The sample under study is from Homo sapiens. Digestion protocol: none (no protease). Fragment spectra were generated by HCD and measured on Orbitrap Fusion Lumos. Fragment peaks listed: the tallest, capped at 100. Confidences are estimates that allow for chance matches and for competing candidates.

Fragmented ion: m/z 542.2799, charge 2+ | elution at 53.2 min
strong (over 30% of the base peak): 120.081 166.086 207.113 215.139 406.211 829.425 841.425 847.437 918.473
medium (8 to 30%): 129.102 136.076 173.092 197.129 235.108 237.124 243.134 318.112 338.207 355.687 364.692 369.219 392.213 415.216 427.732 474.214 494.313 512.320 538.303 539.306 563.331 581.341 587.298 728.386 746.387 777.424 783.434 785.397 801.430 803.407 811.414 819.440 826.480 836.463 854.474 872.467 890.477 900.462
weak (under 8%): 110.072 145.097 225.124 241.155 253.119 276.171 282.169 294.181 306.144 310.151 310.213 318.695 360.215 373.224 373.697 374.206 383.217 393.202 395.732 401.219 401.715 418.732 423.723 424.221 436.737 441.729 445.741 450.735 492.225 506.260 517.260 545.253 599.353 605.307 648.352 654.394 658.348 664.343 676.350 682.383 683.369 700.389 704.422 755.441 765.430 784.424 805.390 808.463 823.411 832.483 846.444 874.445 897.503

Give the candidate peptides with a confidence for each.
ELIRSM[Oxidation]TAF
Est. probability: 99%

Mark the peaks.
166.086 -> y(1), 829.425 -> b(7)-18, 918.473 -> b(8), 847.437 -> b(7), 120.081 -> F immonium, 215.139 -> a(2), 841.425 -> y(7), 900.462 -> b(8)-18, 415.216 -> b(7)-18^2+, 746.387 -> b(6), 237.124 -> y(2), 494.313 -> b(4)-18, 890.477 -> a(8), 777.424 -> y(7)-64, 854.474 -> b(8)-64, 819.440 -> a(7), 581.341 -> b(5)-18, 243.134 -> b(2), 364.692 -> b(6)-18^2+, 173.092 -> int(TA), 512.320 -> b(4), 338.207 -> b(3)-18, 783.434 -> b(7)-64, 225.124 -> b(2)-18, 424.221 -> b(7)^2+, 145.097 -> int(TA-28), 450.735 -> b(8)-18^2+, 664.343 -> y(6)-64, 492.225 -> int(RSM[Oxidation]T), 373.697 -> b(6)^2+, 823.411 -> y(7)-18, 599.353 -> b(5)

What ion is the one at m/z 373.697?
The signal at m/z 373.697 corresponds to b(6)^2+, namely the first 6 residues (ELIRSM), charge 2+.

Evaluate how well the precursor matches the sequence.
By calculation the m/z is 542.2788, which means an error of +2.0 ppm.